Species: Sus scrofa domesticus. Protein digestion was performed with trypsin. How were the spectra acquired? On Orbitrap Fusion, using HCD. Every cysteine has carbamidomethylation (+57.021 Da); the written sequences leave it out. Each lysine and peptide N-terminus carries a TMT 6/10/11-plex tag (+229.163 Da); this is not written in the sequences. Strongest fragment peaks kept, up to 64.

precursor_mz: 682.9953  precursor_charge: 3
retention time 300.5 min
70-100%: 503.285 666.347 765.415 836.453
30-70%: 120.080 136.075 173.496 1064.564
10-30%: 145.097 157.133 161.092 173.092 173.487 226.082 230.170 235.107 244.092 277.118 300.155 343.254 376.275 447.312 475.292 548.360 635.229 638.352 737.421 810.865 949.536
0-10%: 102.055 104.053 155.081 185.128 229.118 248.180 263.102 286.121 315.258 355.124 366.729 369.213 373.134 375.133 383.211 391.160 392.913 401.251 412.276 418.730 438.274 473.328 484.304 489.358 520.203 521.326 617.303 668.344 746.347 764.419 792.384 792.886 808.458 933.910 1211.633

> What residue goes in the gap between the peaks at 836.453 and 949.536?
Subtraction gives 113.083, which matches the residue mass of leucine or isoleucine (L/I) (113.084).

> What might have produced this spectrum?
1) LCYVALDFENEMATAA: 99%

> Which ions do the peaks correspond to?
102.055 [imm E], 104.053 [imm M], 120.080 [imm F], 136.075 [imm Y], 145.097 [internal AT-CO], 155.081 [internal AT-H2O], 157.133 [internal AL-CO], 161.092 [y2], 173.092 [internal AT], 185.128 [internal AL], 226.082 [internal EN-H2O], 229.118 [internal LD], 230.170 [whole tag], 235.107 [internal DF-CO], 244.092 [internal EN], 263.102 [internal DF], 277.118 [internal FE], 300.155 [internal ALD], 315.258 [a1], 343.254 [b1], 355.124 [internal ENE-H2O], 373.134 [internal ENE], 375.133 [internal NEM], 391.160 [internal FEN], 475.292 [a2], 503.285 [b2], 520.203 [internal FENE], 638.352 [a3], 666.347 [b3], 737.421 [a4], 765.415 [b4], 808.458 [a5], 836.453 [b5], 949.536 [b6], 1064.564 [b7], 1211.633 [b8]

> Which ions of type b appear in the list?
b1, b2, b3, b4, b5, b6, b7 and b8.

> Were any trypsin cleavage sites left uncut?
No, none.